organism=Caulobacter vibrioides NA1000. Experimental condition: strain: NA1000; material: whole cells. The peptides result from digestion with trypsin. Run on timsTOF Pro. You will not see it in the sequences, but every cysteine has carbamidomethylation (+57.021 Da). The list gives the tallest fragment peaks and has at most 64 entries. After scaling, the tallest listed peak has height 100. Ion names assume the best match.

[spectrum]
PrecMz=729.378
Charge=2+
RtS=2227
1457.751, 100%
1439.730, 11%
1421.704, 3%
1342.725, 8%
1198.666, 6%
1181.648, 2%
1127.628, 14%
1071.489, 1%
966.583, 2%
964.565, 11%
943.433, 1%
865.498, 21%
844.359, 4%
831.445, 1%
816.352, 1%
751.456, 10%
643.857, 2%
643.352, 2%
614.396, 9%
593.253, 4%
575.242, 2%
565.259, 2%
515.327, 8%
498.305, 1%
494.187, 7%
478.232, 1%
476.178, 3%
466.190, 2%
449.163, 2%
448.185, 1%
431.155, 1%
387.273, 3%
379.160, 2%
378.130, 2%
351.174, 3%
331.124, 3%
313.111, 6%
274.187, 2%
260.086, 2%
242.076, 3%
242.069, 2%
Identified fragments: 274.187: y2 | 387.273: y3 | 515.327: y4 | 614.396: y5 | 751.456: y6 | 865.498: y7 | 964.565: y8 | 1127.628: y9 | 1198.666: y10 | 643.352: y11 2+ | 1342.725: y12 | 260.086: b3 | 331.124: b4 | 494.187: b5 | 593.253: b6 | 844.359: b8 | 943.433: b9 | 1071.489: b10 | 498.305: y4-NH3 | 1181.648: y10-NH3 | 242.076: b3-H2O | 313.111: b4-H2O | 476.178: b5-H2O | 575.242: b6-H2O | 466.190: a5 | 565.259: a6 | 1457.751: precursor | 351.174: int. VNH | 379.160: int. GSAY | 643.857: y11 2+ isotope
Interpretation: DGSAYVNHVQLVR
P(correct): 0.99
Alternative assignments: -
Modifications: none
Calculated mass: 1456.7423 Da
Explained intensity: 90%
Bond coverage: 11 of 12
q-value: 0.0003
Taxon: Caulobacter vibrioides
Precursor neutral mass: 1456.741 Da
Specificity: one end was not made by the enzyme